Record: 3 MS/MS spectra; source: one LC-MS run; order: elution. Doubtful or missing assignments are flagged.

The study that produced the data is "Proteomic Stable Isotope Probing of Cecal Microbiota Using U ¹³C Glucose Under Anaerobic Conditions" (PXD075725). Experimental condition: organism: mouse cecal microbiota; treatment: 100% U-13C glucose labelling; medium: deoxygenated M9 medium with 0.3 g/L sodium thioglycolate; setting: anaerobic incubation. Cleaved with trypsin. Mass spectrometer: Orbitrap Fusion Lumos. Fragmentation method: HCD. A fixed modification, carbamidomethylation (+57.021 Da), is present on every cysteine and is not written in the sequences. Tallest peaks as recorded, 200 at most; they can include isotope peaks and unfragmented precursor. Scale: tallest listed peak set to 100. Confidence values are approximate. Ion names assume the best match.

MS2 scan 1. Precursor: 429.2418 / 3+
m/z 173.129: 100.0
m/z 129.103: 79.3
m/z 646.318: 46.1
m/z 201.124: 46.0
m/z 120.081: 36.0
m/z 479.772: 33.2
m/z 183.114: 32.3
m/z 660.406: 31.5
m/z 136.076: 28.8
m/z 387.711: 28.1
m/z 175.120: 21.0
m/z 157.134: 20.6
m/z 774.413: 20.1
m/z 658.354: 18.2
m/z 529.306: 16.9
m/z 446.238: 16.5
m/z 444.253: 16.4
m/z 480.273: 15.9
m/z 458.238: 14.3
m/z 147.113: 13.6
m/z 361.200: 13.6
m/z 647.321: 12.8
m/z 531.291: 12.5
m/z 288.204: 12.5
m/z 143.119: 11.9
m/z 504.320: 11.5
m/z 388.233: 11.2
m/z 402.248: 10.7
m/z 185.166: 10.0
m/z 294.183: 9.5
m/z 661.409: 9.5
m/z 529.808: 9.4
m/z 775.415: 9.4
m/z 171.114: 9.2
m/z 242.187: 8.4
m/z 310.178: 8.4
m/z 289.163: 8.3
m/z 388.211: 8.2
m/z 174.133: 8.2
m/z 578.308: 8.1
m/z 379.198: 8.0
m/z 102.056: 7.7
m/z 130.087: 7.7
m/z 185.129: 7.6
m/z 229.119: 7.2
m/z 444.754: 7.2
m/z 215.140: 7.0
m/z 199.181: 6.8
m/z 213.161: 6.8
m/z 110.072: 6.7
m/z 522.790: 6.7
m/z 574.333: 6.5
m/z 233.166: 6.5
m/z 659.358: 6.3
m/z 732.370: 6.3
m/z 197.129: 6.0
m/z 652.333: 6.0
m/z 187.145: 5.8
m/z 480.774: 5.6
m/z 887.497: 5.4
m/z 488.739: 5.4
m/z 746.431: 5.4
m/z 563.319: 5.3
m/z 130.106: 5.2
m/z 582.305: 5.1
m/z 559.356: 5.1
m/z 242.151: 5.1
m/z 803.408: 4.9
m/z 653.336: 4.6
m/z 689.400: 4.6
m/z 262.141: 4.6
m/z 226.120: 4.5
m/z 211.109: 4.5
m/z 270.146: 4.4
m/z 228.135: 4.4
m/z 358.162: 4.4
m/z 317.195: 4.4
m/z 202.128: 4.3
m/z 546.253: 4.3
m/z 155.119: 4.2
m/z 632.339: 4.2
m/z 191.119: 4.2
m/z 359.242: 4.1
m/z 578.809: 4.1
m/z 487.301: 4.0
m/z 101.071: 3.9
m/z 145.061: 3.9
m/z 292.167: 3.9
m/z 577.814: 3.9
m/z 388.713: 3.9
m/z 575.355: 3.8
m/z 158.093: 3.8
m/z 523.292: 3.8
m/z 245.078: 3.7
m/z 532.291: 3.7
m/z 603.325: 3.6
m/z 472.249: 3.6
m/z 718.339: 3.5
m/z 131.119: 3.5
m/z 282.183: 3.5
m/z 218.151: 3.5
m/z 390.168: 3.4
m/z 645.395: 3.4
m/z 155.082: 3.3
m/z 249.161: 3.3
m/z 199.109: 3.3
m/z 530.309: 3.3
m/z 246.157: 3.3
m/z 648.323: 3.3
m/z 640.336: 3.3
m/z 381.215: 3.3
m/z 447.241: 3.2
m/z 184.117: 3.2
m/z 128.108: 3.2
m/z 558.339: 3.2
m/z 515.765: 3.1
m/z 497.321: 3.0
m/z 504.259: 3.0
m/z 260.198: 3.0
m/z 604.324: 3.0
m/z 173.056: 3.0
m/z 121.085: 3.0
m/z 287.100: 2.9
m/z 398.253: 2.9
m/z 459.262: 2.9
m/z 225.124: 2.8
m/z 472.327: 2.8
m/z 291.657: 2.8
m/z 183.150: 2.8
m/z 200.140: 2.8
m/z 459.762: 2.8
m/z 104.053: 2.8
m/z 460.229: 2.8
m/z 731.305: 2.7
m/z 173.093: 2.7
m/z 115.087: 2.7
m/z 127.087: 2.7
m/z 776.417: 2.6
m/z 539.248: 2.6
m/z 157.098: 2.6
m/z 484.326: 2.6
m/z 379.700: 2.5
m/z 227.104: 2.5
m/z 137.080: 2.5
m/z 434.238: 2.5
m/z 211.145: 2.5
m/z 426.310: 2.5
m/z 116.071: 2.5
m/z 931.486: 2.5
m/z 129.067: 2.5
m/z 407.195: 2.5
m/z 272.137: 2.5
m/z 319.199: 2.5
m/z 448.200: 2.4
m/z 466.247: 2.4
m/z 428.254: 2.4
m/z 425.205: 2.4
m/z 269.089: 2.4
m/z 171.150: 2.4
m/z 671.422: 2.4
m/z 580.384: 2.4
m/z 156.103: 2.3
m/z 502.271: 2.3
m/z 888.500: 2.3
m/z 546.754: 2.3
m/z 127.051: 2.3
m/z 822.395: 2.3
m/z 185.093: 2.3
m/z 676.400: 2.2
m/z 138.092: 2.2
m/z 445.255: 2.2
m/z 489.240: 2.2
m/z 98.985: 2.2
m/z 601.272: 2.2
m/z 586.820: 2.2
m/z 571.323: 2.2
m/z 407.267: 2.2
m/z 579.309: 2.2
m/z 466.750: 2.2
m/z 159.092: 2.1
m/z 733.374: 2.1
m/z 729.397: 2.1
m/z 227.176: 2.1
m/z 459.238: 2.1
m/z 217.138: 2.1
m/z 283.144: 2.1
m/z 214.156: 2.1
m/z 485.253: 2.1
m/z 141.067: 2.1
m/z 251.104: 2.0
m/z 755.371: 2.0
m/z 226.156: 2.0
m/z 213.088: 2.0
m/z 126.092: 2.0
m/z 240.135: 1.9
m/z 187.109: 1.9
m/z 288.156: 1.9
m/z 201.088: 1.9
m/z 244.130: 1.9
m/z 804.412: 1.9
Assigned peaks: none made
Peptide call: unknown

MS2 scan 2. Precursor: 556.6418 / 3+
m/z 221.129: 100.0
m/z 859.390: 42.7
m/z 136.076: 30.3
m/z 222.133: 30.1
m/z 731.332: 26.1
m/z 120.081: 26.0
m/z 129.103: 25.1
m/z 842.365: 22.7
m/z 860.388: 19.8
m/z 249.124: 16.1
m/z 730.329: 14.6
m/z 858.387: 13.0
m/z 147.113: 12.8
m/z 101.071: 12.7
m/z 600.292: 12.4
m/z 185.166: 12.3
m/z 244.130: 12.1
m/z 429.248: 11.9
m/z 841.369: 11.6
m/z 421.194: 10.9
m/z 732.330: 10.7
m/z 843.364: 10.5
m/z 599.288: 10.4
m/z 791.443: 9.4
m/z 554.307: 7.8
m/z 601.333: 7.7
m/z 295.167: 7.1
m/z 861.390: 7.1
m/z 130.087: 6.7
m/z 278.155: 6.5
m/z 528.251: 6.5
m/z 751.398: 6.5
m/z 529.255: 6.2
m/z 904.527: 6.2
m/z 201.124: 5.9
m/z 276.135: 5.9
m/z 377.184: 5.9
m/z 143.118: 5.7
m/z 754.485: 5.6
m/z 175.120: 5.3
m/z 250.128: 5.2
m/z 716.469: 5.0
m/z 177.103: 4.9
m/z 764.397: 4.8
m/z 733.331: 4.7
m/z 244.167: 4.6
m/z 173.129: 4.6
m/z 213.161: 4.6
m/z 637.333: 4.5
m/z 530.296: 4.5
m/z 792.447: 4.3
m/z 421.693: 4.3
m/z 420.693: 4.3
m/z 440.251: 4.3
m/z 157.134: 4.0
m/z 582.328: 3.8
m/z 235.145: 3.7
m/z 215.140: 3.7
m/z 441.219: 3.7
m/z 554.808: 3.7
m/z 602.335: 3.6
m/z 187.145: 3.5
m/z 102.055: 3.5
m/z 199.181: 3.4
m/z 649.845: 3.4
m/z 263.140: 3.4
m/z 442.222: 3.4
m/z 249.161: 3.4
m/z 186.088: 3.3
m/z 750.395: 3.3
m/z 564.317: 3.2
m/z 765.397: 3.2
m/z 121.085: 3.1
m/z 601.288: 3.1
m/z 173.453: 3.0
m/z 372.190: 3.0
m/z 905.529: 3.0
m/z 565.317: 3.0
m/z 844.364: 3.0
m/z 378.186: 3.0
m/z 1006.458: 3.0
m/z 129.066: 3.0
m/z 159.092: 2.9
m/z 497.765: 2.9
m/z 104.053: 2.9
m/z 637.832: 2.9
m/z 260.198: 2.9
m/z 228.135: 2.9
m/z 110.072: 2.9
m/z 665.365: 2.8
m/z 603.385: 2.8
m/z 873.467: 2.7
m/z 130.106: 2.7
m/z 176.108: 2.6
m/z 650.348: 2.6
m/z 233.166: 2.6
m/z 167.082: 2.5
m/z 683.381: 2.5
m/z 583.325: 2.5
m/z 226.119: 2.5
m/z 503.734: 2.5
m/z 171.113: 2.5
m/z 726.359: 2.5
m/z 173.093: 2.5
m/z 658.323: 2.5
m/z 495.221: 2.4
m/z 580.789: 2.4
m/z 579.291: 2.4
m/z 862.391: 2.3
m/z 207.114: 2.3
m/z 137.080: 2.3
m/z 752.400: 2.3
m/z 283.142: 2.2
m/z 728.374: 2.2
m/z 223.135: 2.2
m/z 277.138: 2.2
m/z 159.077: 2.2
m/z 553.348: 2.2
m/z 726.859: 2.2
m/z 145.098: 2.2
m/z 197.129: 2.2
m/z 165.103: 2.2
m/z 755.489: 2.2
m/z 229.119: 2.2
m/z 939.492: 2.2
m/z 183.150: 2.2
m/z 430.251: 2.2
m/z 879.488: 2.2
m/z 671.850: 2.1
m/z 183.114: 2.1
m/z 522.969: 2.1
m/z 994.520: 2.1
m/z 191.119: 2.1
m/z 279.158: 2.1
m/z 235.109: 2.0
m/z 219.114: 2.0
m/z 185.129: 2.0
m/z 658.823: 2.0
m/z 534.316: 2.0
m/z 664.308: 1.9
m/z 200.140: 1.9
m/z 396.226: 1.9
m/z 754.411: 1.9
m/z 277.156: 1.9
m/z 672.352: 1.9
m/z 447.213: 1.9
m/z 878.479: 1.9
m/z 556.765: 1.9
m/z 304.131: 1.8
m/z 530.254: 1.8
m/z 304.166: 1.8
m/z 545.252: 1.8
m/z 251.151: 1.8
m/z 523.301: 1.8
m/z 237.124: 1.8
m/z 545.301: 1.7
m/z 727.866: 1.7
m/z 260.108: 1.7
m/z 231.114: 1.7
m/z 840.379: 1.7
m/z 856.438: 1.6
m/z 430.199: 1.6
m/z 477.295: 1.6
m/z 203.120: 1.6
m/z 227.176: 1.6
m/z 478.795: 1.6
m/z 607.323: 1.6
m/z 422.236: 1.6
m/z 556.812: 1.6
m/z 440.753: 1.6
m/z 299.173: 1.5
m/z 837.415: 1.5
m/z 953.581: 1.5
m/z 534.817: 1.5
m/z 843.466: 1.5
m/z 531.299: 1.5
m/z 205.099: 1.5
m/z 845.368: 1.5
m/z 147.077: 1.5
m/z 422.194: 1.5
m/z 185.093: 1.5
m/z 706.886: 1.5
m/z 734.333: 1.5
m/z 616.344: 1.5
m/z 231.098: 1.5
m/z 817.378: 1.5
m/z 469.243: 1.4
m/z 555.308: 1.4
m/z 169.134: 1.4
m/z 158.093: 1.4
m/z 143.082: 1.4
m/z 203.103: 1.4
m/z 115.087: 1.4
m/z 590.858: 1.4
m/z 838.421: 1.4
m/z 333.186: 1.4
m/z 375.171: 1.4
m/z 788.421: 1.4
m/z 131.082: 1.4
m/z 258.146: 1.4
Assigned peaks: 147.113 y1 +K | 429.248 y4 +PGQ | 530.296 y5 +T | 601.333 y6 +A | 764.397 y7 +Y | 671.850 y12++ | 213.161 b2 +IV | 791.443 b7 | 396.226 b7++ | 904.527 b8 +L | 129.103 y1-H2O | 130.087 y1-NH3 | 258.146 y2-NH3 | 185.166 a2 | 101.071 immonium Q | 110.072 immonium H | 136.076 immonium Y | 130.106 y1-H2O isotope | 137.080 immonium Y isotope | 430.251 y4 isotope | 531.299 y5 isotope | 602.335 y6 isotope | 672.352 y12++ isotope | 765.397 y7 isotope | 792.447 b7 isotope | 905.529 b8 isotope
Peptide call: IVLHNVDLYATPGQK
Probability: 0.98

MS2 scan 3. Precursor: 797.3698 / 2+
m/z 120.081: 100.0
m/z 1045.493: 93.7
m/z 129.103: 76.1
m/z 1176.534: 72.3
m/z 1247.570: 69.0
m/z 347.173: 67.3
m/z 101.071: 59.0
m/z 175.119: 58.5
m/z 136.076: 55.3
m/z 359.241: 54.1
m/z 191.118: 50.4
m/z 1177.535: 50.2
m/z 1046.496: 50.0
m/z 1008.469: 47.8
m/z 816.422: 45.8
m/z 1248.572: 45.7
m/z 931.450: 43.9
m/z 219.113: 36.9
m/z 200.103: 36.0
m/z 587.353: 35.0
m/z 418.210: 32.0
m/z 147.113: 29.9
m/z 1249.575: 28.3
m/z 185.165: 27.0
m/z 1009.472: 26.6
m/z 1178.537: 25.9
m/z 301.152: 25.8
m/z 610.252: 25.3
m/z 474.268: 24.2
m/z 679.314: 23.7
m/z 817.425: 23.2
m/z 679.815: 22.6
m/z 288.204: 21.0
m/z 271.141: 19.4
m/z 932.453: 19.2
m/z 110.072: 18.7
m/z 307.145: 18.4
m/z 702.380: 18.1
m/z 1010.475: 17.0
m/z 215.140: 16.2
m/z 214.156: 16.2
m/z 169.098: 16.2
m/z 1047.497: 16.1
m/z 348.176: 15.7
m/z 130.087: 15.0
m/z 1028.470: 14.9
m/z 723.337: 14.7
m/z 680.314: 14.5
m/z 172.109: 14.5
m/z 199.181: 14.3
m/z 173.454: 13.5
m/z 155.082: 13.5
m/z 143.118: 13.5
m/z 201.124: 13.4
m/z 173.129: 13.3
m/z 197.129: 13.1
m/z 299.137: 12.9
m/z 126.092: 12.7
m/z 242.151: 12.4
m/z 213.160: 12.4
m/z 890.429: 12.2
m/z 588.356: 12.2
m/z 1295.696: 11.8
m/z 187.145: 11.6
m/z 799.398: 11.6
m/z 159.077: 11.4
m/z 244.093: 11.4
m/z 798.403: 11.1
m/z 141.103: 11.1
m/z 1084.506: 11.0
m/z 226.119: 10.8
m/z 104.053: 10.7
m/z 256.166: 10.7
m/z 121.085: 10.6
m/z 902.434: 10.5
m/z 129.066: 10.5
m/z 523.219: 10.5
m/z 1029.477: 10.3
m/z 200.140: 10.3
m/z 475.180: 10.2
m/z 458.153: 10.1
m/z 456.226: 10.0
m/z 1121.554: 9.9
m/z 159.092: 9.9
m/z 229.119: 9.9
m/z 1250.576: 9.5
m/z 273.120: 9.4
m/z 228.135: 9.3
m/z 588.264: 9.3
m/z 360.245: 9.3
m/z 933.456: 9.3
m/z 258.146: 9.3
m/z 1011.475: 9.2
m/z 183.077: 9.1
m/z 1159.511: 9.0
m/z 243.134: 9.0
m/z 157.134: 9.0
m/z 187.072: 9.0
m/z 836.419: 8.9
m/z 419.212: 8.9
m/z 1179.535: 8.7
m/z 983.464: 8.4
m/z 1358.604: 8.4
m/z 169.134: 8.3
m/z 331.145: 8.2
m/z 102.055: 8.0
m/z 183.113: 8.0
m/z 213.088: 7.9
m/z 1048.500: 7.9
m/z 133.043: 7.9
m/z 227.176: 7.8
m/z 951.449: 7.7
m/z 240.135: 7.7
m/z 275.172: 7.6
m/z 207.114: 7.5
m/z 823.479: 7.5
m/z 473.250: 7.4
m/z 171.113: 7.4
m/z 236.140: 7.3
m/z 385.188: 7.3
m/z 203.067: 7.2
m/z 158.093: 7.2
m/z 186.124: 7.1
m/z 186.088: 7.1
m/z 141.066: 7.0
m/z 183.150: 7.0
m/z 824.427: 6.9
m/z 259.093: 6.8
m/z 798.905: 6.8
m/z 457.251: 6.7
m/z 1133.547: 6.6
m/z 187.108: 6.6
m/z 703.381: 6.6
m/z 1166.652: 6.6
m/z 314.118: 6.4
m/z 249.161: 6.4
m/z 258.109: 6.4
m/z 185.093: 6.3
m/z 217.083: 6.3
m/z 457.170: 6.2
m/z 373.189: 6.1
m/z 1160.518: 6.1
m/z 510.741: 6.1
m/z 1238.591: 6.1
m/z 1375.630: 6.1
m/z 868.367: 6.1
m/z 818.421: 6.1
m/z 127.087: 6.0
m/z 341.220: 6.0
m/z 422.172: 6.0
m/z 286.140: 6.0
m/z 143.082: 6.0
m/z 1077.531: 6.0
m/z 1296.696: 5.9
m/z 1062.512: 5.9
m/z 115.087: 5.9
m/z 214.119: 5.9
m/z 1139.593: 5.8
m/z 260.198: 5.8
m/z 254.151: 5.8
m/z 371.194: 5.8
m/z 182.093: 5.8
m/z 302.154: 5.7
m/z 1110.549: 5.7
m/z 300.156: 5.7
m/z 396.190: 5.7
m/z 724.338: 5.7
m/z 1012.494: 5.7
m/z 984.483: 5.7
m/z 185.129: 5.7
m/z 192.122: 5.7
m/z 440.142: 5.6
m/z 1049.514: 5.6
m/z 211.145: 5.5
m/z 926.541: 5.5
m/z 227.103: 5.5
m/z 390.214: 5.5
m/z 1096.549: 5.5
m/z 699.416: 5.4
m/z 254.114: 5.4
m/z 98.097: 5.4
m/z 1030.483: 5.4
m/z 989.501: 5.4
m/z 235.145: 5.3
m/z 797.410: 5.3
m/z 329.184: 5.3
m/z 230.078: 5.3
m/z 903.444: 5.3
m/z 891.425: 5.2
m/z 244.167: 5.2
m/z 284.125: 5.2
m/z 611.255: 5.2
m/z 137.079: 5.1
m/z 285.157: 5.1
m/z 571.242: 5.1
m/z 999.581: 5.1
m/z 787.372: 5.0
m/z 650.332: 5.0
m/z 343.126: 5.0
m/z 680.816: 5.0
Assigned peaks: none made
Peptide call: not identified